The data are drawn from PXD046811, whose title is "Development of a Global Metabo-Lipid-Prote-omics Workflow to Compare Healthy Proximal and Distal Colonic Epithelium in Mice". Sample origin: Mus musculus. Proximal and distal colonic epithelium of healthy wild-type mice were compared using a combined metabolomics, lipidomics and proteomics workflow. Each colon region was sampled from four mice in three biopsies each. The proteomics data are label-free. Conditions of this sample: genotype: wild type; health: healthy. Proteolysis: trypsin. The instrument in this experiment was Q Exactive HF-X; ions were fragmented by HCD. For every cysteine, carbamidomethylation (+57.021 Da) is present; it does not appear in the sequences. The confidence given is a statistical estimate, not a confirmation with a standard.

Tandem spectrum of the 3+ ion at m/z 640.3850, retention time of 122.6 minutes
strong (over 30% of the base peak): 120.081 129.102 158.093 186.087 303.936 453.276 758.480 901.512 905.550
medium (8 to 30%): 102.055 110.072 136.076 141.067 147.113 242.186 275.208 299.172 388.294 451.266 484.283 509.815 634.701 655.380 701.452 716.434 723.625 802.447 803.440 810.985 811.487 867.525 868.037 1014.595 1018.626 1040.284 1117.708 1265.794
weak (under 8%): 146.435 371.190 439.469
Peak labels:
102.06	E immonium
120.08	F immonium
129.10	y1-H2O+
147.11	y1+
158.09	a2+
186.09	b2+
242.19	KL internal
275.21	y2+
299.17	b3+
371.19	GAEI internal
388.29	y3+
451.27	b8++
453.28	y8++
509.82	y9++
634.70	prec-NH3+++
655.38	b6+
701.45	y6+
758.48	y7+
802.45	b7+
810.99	y14++
811.49	y14++ isotope
867.53	y15++
901.51	b8+
905.55	y8+
1014.60	b9+
1018.63	y9+
1117.71	y10+
Sequences that fit:
  NAIDKLFVLFGAEILKK | 99%
PTMs: none | Monoisotopic mass: 1918.1292 Da | Error: +2.1 ppm | Explained intensity: 79% | Backbone bonds with an ion: 11 of 16 | From protein: Transaldolase (Taldo1, Q93092) | Location: 82-98 | Taxon: Mus musculus | Residues whose order the peaks leave open: N1-A2, D4-L6, A12-I14